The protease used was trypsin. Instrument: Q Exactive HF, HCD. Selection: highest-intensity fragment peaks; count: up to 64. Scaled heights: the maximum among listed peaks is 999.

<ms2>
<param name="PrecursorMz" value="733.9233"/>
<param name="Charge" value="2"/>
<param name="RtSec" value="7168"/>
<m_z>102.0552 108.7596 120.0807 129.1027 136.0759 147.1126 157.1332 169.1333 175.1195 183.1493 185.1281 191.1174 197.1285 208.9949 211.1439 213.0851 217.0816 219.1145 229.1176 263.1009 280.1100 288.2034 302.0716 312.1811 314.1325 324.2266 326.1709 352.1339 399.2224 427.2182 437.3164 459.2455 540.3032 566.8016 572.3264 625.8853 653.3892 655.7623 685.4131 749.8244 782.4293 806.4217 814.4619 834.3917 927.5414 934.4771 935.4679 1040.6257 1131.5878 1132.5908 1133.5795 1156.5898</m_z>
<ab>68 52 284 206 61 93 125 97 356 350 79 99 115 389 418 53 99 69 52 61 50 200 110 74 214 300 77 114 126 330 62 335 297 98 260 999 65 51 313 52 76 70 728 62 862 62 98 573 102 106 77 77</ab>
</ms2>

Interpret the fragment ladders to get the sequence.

Precursor m/z 733.9233, charge 2+, neutral mass 1465.832 Da.

The y ladder begins at 19.018 (water plus a proton) and is read from the C-terminus:
y1 175.1195: +156.1017 = R
y2 312.1811: +137.0616 = H
y3 459.2455: +147.0644 = F
y4 572.3264: +113.0809 = L/I
y5 685.4131: +113.0867 = L/I
y6 814.4619: +129.0488 = E
y7 927.5414: +113.0795 = L/I
y8 1040.6257: +113.0843 = L/I
Remainder from the last y ion to MH+: 426.21 = a stretch that the mass alone does not identify

The b ions, taken from the N-terminus, build up from a proton (1.007):
b2 217.0816: +216.0743 = maybe D + T, or E + S; order not shown
b3 314.1325: +97.0509 = P
b4 427.2182: +113.0857 = L/I
b5 540.3032: +113.0850 = L/I
b6 653.3892: +113.0860 = L/I
b7 782.4293: +129.0401 = E

From these steps alone: (216.0743 Da)PLLLELLFHR. L = Leu or Ile.

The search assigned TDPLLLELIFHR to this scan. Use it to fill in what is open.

TD weighs 216.075, for the gap of 216.0743.
Peptide mass: 1465.829 Da (calculated).

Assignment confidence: confident
Annotated peaks: [(175.12, "y1"), (312.18, "y2"), (459.25, "y3"), (572.33, "y4"), (685.41, "y5"), (814.46, "y6"), (927.54, "y7"), (1040.63, "y8"), (625.89, "y10^2+"), (217.08, "b2"), (314.13, "b3"), (427.22, "b4"), (540.30, "b5"), (653.39, "b6"), (782.43, "b7"), (399.22, "y6-17^2+"), (183.15, "int(PL-28)"), (211.14, "int(PL)"), (213.09, "int(DP)"), (324.23, "int(PLL)"), (326.17, "int(DPL)"), (102.06, "E immonium"), (120.08, "F immonium")]